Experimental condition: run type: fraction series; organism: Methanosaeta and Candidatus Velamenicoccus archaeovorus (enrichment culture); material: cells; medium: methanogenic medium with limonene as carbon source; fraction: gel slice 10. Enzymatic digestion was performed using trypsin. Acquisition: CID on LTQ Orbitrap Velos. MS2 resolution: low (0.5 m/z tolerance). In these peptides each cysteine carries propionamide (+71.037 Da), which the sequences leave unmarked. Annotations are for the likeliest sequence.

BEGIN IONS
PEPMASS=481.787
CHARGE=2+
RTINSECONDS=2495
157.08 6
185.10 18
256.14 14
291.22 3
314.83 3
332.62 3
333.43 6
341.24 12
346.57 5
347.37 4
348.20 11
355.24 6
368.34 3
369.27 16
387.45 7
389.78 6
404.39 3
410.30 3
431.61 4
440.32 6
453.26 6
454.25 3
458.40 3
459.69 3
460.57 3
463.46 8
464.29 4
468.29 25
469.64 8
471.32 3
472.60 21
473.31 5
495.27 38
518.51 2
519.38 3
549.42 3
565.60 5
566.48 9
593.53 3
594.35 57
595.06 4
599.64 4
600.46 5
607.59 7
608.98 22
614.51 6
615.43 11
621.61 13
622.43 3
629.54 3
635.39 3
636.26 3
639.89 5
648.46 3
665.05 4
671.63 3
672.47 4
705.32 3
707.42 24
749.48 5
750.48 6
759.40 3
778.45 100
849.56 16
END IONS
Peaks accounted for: y3 (291.22), y4 (348.20), y5 (495.27), y6 (594.35), y7 (707.42), y8 (778.45), y9 (849.56), b2 (185.10), b3 (256.14), b4 (369.27), b5 (468.29), b6 (615.43), b7 (672.47), b8 (759.40), a2 (157.08), a4 (341.24), a5 (440.32), precursor-H2O++ (472.60)
Peptide call: IAALVFGSGK [99%]
Modified residues: none; Formula: C45H75N11O12; Theoretical neutral mass: 961.5597 Da; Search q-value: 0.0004